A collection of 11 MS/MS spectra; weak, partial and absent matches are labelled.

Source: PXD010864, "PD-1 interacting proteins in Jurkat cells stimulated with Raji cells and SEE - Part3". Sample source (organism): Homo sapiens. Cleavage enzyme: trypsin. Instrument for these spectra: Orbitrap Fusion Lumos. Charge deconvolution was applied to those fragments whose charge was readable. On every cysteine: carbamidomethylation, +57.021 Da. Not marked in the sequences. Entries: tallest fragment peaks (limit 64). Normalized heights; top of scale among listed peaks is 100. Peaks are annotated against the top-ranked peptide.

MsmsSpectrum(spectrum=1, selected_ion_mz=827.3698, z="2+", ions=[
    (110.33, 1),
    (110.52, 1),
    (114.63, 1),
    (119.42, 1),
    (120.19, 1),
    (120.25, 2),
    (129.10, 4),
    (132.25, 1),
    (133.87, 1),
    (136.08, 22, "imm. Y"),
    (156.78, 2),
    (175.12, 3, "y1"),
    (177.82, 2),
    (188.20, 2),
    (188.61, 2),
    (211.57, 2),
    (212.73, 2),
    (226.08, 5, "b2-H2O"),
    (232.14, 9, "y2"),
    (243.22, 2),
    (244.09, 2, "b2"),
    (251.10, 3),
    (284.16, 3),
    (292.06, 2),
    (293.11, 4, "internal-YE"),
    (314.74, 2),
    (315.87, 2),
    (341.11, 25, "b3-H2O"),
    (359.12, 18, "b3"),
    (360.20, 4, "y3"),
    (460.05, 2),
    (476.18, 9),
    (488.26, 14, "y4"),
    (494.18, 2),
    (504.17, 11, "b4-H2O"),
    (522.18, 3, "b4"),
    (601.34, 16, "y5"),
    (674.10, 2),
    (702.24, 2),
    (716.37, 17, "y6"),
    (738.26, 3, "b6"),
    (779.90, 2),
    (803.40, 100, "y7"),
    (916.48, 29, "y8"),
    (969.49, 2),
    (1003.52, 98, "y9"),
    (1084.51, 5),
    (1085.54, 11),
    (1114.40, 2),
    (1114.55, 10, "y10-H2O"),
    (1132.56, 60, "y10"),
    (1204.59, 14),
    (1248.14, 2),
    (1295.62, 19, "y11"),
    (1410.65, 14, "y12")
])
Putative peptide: ENDYESISDLQQGR
ID confidence: near certain, 99%

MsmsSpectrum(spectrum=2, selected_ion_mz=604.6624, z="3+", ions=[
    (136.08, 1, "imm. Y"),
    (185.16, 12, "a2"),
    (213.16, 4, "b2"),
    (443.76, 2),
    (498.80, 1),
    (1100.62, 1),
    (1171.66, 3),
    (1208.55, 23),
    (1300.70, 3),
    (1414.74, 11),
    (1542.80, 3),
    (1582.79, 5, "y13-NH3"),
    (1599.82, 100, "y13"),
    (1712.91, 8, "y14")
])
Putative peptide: VIVTDTWVMKVTTYR
ID confidence: toss-up, 60%
Next best: another sequence or form [toss-up, 40%]

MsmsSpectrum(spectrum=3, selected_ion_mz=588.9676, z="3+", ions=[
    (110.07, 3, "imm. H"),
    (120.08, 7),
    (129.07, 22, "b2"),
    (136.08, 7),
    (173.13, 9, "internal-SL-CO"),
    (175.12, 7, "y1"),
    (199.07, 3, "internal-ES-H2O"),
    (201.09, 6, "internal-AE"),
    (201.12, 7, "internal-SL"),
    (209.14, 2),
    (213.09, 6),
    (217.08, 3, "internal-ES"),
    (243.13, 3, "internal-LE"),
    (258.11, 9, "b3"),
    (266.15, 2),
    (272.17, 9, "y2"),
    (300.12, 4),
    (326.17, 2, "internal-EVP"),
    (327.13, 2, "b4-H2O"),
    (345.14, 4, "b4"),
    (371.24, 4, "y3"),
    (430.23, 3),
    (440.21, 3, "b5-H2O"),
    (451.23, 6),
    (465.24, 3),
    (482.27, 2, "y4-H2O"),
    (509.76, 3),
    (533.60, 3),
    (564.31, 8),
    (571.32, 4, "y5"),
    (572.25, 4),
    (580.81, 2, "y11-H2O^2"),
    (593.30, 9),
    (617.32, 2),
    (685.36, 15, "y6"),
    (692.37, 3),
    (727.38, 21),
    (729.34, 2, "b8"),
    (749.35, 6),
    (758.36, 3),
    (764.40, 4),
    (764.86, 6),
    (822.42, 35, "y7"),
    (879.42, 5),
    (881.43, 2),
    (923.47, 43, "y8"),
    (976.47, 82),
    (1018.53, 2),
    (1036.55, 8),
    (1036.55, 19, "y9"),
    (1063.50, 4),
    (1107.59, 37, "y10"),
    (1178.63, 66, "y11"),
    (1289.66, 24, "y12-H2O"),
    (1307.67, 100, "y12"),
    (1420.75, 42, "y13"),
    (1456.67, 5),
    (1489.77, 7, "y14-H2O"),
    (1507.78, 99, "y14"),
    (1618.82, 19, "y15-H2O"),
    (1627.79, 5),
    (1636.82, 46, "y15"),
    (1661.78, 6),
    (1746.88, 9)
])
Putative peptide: GAESLEAALTHNAEVPR
ID confidence: near certain, 99%

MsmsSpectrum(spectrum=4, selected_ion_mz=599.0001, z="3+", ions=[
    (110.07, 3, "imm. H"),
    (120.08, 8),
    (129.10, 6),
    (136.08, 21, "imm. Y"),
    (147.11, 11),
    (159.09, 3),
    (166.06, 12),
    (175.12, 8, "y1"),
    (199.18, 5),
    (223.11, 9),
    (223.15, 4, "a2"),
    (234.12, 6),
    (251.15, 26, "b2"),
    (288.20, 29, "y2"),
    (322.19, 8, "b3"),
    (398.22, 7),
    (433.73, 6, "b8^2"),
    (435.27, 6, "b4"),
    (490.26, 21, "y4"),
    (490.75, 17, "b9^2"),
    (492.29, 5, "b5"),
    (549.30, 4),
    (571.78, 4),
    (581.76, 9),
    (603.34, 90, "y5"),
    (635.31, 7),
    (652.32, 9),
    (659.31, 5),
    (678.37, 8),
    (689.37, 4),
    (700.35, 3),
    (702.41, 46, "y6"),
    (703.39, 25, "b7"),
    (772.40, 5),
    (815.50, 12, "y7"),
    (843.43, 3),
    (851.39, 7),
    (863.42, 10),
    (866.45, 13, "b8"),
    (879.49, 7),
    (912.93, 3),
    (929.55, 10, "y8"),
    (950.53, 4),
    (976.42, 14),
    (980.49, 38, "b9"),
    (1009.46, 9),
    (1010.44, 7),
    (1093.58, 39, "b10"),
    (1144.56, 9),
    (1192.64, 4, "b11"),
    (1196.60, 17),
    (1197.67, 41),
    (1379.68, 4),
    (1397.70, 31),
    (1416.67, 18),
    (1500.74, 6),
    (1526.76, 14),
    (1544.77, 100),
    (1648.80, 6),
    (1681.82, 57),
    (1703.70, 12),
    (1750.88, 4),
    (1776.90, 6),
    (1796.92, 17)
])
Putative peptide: IHALGPNYNLVISDLR
ID confidence: near certain, 99%

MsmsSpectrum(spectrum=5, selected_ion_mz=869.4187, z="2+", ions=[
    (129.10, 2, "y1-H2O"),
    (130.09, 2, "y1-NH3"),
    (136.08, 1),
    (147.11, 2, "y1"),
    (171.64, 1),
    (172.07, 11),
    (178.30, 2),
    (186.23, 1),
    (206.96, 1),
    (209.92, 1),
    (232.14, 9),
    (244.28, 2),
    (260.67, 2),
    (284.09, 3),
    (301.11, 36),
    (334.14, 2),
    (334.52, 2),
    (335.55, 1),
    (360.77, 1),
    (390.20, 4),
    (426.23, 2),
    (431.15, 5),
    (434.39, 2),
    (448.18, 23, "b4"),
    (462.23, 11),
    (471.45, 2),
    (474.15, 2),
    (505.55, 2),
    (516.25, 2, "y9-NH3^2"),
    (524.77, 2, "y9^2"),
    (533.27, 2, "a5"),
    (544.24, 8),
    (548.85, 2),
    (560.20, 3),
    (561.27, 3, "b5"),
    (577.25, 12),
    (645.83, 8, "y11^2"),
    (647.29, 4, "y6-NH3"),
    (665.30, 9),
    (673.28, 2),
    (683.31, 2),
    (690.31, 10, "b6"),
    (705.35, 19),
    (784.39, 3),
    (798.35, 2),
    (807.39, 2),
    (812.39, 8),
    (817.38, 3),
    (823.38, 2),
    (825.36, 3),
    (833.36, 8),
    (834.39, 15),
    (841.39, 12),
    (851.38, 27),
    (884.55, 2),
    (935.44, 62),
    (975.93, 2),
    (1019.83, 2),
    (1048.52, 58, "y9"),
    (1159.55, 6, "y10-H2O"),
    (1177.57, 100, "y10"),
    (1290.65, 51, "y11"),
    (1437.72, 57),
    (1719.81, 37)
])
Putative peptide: LSCSLEDLRSESVDK
ID confidence: very likely, 85%
Next best: another sequence or form [long shot, 15%]

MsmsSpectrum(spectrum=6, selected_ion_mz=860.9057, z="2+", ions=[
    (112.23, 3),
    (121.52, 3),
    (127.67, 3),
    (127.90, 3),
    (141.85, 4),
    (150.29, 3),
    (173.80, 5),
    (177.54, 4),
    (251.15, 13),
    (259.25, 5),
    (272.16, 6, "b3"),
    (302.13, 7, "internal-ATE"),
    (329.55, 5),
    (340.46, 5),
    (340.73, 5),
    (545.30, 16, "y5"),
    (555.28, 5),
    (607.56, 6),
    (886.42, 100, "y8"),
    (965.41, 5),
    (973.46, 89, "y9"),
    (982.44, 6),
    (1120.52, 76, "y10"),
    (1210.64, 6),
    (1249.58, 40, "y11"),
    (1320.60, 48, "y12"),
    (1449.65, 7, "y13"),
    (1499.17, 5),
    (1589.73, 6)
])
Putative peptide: VATEAEFSPEDSPSVR
ID confidence: very likely, 90%

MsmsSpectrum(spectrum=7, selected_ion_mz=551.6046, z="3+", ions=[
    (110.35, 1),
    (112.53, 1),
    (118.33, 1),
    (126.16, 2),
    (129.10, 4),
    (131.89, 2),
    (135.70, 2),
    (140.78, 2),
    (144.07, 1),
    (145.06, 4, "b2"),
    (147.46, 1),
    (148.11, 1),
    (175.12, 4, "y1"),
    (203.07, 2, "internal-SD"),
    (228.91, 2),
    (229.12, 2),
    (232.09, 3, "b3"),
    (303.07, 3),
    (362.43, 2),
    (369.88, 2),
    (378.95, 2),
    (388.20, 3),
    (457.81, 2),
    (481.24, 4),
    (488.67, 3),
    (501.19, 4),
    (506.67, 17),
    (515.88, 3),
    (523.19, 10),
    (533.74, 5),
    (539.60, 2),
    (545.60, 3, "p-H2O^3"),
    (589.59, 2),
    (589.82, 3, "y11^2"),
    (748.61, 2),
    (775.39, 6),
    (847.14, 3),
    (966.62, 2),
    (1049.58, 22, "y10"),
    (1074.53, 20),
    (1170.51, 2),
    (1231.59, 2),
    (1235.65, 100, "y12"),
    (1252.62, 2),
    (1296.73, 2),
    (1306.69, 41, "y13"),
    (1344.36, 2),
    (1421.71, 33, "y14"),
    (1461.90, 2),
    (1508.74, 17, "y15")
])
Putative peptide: SGSDAGEARPPTPASPR
ID confidence: very likely, 90%

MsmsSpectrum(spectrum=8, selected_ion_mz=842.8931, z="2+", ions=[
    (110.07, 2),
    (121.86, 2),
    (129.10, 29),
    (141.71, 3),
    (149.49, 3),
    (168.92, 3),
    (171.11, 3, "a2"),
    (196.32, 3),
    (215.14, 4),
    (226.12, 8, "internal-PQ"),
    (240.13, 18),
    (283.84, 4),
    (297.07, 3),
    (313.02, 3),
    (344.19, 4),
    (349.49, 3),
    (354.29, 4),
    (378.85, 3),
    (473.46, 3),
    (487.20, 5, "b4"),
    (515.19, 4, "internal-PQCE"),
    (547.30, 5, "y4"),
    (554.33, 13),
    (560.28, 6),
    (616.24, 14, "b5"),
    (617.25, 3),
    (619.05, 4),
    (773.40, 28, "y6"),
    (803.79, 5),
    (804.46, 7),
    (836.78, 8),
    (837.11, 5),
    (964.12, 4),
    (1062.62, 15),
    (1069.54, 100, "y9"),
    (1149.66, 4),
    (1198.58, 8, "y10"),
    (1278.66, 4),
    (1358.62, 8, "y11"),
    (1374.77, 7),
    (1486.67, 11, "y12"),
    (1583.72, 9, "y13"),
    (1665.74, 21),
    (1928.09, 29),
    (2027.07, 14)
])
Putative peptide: TPQCEPQAPEMLQR
ID confidence: near certain, 99%

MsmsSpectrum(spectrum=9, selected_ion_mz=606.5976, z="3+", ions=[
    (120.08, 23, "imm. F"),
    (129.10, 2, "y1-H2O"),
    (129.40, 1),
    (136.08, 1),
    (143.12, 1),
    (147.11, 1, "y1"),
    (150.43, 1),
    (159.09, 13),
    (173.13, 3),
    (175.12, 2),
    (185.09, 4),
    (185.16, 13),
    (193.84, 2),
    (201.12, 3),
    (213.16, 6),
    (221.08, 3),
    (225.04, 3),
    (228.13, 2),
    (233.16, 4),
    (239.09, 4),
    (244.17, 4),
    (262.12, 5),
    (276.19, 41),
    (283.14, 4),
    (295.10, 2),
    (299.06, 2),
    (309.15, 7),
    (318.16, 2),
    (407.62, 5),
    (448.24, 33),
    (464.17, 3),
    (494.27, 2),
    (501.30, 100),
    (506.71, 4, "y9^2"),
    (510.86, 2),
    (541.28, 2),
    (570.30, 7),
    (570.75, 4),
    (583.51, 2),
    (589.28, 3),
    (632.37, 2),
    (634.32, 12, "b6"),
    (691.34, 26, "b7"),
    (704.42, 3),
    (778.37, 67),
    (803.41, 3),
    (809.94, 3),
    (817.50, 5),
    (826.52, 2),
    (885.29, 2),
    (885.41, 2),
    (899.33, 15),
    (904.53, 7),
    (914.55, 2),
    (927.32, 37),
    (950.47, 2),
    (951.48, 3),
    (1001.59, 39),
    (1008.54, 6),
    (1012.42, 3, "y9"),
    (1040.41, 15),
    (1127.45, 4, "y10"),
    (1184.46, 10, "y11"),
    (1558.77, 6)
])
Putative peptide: SHSKPPGDEAGDAFDCK
ID confidence: toss-up, 45%
Next best: another sequence or form [toss-up, 55%]

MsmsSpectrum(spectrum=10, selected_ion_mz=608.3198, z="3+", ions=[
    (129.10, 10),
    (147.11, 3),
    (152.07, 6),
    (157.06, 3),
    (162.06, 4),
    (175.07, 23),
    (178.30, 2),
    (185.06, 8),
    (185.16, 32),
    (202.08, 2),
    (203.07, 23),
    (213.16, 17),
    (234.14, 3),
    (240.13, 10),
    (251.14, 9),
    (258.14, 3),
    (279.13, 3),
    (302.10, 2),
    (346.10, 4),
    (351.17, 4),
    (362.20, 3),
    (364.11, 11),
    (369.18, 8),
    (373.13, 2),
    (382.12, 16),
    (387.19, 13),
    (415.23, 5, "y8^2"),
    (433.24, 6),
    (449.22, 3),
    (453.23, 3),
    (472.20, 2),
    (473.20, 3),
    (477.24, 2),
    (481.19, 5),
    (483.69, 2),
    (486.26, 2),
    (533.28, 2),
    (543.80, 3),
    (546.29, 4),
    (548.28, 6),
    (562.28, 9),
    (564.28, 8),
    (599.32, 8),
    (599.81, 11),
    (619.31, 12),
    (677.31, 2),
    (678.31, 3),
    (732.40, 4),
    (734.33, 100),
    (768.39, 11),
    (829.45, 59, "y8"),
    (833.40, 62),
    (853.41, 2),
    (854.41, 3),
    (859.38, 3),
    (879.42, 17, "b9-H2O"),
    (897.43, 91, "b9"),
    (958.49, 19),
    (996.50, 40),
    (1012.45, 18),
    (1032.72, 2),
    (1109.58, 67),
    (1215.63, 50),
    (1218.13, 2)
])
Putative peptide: VQFAPPEAGPGPSAQTIR
ID confidence: toss-up, 60%
Next best: another sequence or form [toss-up, 40%]

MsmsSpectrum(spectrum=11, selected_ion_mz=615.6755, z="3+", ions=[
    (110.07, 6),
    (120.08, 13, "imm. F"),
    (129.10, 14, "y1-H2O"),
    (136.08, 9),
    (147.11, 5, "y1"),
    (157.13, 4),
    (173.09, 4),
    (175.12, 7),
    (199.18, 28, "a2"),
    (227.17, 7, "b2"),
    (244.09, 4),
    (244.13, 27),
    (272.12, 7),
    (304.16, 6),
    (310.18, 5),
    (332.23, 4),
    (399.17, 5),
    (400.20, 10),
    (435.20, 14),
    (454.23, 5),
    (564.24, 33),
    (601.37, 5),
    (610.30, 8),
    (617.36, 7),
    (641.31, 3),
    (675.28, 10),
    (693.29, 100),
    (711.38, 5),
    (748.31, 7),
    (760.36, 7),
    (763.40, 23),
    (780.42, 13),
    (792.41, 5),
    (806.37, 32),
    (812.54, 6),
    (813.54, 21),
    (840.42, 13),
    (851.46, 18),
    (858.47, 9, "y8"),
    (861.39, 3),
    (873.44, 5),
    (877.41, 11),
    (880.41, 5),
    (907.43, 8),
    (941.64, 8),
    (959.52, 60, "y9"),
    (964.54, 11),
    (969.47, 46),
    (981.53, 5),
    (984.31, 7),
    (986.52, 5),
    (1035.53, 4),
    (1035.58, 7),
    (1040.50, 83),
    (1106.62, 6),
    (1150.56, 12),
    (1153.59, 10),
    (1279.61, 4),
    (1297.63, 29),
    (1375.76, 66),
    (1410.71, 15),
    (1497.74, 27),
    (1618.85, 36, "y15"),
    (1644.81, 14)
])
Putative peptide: LLNAQKAFTGIEDPVTK
ID confidence: very likely, 90%